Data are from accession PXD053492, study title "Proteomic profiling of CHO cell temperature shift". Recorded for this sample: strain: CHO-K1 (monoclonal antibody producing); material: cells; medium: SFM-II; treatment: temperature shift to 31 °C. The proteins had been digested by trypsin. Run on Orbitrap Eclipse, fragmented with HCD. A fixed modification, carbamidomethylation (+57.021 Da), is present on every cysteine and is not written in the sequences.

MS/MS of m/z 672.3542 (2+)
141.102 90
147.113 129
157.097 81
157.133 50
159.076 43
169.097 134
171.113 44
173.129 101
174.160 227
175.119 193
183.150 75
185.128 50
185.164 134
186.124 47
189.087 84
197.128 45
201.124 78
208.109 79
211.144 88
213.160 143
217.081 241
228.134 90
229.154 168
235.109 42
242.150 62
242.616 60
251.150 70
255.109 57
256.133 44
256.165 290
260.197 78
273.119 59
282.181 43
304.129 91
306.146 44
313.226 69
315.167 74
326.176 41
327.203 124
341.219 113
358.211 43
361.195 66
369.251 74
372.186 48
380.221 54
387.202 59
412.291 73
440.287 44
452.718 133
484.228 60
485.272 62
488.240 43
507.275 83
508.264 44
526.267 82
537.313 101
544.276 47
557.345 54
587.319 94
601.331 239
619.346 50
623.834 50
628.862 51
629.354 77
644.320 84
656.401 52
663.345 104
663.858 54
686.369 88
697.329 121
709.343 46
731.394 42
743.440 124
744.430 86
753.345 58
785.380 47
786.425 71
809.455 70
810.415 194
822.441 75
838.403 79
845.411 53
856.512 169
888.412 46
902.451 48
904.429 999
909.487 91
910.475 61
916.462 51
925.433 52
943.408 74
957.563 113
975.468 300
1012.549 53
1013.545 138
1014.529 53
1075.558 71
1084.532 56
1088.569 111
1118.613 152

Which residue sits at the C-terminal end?
Arginine, written R.

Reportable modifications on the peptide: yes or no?
The answer is no.

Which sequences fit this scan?
1. GVVLAPYGPEWR	99%

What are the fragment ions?
- 157.097: b2
- 175.119: y1
- 256.165: b3
- 282.181: internal LAP
- 361.195: y2
- 369.251: b4
- 412.291: a5
- 440.287: b5
- 452.718: y7++
- 488.240: y8++
- 644.320: y5
- 904.429: y7
- 975.468: y8
Apparently also in the isolation window: LGGSAVISLEGKPL, 2+, precursor 670.89. Ions: b2 171.113, b3 228.134, y2 229.154, b4 315.167, b6 485.272, y6 656.401, y8 856.512